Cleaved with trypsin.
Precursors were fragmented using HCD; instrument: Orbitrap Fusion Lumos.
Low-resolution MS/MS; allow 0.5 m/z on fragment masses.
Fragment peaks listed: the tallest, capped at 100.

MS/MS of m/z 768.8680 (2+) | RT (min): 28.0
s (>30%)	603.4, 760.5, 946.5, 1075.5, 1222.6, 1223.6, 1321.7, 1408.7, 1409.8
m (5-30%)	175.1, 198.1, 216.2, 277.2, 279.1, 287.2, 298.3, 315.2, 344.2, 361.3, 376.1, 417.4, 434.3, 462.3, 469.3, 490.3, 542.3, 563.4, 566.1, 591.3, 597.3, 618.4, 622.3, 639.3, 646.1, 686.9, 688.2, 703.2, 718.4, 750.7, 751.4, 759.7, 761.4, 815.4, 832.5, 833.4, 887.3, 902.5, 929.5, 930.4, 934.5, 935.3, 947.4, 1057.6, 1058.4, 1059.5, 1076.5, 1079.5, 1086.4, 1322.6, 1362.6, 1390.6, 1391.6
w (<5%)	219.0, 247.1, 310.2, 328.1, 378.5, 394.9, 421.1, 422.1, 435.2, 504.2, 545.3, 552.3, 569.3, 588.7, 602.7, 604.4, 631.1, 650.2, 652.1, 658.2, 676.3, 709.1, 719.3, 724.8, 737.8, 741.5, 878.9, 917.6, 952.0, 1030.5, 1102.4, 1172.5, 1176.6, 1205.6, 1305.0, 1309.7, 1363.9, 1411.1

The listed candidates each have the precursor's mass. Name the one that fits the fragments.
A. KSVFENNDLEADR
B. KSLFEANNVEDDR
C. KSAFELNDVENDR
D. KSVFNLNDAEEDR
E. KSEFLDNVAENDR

The answer is A, KSVFENNDLEADR. The matched b and y ions number 19 for A, 7 for B, 10 for C, 9 for D and 9 for E.

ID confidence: 99%
Assignments: 175.1 is y1, 361.3 is y3, 490.3 is y4, 603.4 is y5, 718.4 is y6, 832.5 is y7, 946.5 is y8, 1075.5 is y9, 1222.6 is y10, 1321.7 is y11, 1408.7 is y12, 216.2 is b2, 315.2 is b3, 462.3 is b4, 934.5 is b8, 1176.6 is b10, 1362.6 is b12, 344.2 is y3-NH3, 815.4 is y7-NH3, 929.5 is y8-NH3, 1057.6 is y9-H2O, 1058.4 is y9-NH3, 1205.6 is y10-NH3, 1390.6 is y12-H2O, 1391.6 is y12-NH3, 198.1 is b2-H2O, 298.3 is b3-NH3, 1030.5 is b9-NH3, 434.3 is a4, 563.4 is a5, 759.7 is p-H2O 2+, 604.4 is y5 M+1, 719.3 is y6 M+1, 833.4 is y7 M+1, 930.4 is y8-NH3 M+1, 947.4 is y8 M+1, 1059.5 is y9-NH3 M+1, 1076.5 is y9 M+1, 1223.6 is y10 M+1, 1322.6 is y11 M+1, 1409.8 is y12 M+1